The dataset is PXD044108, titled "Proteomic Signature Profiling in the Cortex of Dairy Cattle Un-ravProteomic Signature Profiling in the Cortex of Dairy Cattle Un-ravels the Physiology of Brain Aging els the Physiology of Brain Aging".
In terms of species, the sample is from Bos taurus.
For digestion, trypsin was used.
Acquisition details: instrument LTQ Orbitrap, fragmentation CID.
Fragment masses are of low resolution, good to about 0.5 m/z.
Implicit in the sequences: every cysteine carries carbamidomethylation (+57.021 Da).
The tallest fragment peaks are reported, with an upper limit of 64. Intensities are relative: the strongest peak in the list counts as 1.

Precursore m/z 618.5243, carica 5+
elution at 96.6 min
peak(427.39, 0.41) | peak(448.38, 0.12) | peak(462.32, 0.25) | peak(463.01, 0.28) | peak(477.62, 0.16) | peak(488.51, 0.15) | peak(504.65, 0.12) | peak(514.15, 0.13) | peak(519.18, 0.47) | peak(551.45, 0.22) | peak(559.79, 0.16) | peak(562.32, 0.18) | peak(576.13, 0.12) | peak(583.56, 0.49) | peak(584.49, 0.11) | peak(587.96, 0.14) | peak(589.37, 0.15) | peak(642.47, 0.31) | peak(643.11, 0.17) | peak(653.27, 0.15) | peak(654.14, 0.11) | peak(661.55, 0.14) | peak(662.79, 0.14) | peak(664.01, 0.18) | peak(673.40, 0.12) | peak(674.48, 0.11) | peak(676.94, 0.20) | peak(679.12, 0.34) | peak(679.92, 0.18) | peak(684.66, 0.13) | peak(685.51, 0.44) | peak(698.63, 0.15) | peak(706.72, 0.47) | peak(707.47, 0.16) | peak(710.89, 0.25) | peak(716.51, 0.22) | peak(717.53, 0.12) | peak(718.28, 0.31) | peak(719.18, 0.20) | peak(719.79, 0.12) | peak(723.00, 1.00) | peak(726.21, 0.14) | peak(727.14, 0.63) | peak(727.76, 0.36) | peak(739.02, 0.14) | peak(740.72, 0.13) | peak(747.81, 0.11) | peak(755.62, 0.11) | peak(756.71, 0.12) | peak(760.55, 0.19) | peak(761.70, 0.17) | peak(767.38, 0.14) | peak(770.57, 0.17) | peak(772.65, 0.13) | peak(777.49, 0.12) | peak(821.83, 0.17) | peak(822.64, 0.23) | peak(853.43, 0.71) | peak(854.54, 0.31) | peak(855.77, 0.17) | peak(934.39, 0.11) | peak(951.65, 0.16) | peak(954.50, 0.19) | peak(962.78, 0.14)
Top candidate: ALSDHHVYLEGTLLKPNM(+15.99)VTPGHACAIK
Confidence in the match: firm
Molecular formula: C136H218N38O40S2
Calculated monoisotopic mass: 3087.5634 Da
Mass error: +7.0 ppm
Intensity explained: 24%
From protein: Fructose-bisphosphate aldolase (ALDOC, A0A3S5ZPB0)
Location: 362-389
Organism: Bos taurus
Observed mass: 3087.585 Da
Explained peaks: 427.39: y8^2, 562.32: y5, 642.47: y18^3, 723.00: y20^3, 770.57: y14^2, 853.43: y8, 854.54: y8+i, 954.50: y9, 962.78: y18^2